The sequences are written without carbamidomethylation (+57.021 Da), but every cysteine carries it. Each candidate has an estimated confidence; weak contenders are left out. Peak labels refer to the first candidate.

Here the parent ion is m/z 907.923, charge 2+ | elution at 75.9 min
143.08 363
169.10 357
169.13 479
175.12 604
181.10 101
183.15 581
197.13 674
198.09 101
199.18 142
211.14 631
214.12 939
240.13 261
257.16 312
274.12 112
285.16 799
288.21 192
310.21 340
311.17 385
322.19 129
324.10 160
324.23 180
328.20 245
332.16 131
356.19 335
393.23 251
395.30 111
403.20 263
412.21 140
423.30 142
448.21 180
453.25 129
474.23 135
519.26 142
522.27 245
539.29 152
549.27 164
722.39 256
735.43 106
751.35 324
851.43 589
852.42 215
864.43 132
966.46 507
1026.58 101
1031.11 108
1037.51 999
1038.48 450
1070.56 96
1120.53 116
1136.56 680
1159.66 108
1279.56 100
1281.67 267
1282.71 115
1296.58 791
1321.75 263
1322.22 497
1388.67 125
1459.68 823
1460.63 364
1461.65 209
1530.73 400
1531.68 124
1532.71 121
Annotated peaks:
175.12 y1
322.19 y2
393.23 y3
522.27 y4
722.39 y6
851.43 y7
966.46 y8
1037.51 y9
1136.56 y10
1296.58 y11
1459.68 y12
143.08 b2
214.12 b3
285.16 b4
356.19 b5
519.26 b6
1279.56 y11-NH3
257.16 a4
328.20 a5
324.10 int. YC
Peptide: AAAAAYCVADESIEAFR
Probability: 99%
Matched intensity: 47%
Bond coverage: 14 of 16
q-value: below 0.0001
Order taken from the database: S12-I13

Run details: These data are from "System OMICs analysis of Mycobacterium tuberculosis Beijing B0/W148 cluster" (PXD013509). The material is from Mycobacterium tuberculosis. Conditions of this sample: material: cells; medium: Middlebrook 7H9 with OADC; extract: whole-cell lysate, in-gel trypsin digest. Digest: trypsin. The experiment used Q Exactive as its mass spectrometer.